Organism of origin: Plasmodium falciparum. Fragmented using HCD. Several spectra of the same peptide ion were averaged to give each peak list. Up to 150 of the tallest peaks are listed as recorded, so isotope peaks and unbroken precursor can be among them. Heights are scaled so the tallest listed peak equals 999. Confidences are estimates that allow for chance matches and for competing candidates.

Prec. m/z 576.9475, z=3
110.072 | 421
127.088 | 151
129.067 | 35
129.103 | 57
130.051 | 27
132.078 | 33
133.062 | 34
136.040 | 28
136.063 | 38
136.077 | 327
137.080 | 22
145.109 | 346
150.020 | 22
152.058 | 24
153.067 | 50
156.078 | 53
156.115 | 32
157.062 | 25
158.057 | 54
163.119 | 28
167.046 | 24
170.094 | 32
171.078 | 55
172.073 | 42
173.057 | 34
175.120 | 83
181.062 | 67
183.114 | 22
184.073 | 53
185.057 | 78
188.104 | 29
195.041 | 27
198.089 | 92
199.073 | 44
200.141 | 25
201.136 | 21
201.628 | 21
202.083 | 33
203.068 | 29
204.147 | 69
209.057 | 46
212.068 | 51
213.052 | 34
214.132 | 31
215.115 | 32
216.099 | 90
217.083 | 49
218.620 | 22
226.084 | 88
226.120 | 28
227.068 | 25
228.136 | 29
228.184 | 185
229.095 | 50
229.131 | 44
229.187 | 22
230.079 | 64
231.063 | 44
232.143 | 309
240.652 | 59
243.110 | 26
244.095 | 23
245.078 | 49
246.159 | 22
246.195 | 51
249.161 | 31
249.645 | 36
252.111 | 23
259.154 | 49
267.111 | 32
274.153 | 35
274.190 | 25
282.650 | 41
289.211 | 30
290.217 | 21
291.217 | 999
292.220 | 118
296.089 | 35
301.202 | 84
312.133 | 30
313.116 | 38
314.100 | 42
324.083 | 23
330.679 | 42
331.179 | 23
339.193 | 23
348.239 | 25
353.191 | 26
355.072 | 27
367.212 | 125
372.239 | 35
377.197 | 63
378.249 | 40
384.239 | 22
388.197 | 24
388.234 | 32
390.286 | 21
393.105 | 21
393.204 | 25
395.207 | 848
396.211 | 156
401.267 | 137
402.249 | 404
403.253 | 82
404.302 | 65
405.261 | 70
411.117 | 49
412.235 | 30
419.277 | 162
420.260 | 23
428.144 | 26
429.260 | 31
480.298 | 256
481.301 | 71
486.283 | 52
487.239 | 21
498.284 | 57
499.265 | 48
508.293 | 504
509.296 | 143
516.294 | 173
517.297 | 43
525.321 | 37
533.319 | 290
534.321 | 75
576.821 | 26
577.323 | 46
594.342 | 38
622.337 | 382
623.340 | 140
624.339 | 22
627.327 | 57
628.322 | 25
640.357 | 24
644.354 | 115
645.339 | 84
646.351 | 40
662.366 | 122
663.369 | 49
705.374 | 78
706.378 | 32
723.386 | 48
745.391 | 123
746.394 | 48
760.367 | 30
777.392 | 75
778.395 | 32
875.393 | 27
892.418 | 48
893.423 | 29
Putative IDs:
  (itraq4)-SYINTNDDENQK(itraq4) | 0.99
PTMs: an iTRAQ 4-plex tag on the N-terminus and an iTRAQ 4-plex tag on K12
Share of listed intensity explained: 66%
Bond coverage: 11 of 11
Assignments:
136.077,imm(Y)
137.080,imm(Y)+i
145.109,cleaved tag
188.104,NT-CO internal
198.089,NT-H2O internal
200.141,IN-CO internal
201.628,y2-NH3²⁺
202.083,ND-CO internal
203.068,DD-CO internal
204.147,a1
215.115,NQ-CO internal
216.099,NT internal
217.083,DE-CO internal
226.084,EN-H2O internal
227.068,DE-H2O internal
228.136,IN internal
230.079,ND internal
231.063,DD internal
232.143,b1
243.110,NQ internal
244.095,EN internal
245.078,DE internal
274.190,y1-NH3
291.217,y1
292.220,y1+i
367.212,a2
377.197,b2-H2O
395.207,b2
396.211,b2+i
401.267,y2-H2O
402.249,y2-NH3
403.253,y2-NH3+i
419.277,y2
480.298,a3
481.301,a3+i
508.293,b3
509.296,b3+i
516.294,y3-NH3
517.297,y3-NH3+i
533.319,y3
534.321,y3+i
594.342,a4
622.337,b4
623.340,b4+i
624.339,b4+2i
644.354,y4-H2O
645.339,y4-NH3
646.351,y4-NH3+i
662.366,y4
663.369,y4+i
705.374,b5-H2O
706.378,b5-H2O+i
723.386,b5
760.367,y5-NH3
777.392,y5
778.395,y5+i
875.393,y6-NH3
892.418,y6
893.423,y6+i